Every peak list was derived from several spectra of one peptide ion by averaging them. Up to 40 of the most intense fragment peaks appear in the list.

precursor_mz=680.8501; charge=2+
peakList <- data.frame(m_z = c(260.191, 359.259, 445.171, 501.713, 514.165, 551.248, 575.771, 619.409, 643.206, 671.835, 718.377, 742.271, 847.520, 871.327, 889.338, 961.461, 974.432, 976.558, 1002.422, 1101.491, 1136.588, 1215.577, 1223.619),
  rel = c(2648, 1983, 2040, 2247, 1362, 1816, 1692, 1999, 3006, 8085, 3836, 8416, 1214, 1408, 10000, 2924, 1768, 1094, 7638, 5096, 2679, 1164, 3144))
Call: HSC(+57.02)EEVFIVLK
P(correct): 99%
Modified residues: carbamidomethylation on C3; Elemental formula: C61H97N15O18S; Bond coverage: 9 of 10
Assignments:
- y2, 260.191
- y3, 359.259
- y5, 619.409
- y7, 847.520
- y8, 976.558
- y9, 1136.588
- y10, 1223.619
- b4, 514.165
- b5, 643.206
- b6, 742.271
- b7, 889.338
- b7++, 445.171
- b8, 1002.422
- b8++, 501.713
- b9, 1101.491
- b9++, 551.248
- b7-H2O, 871.327
- a8, 974.432
- prec-H2O++, 671.835

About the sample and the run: The sample analysed here came from Zea mays. For these spectra the fragmentation method was CID.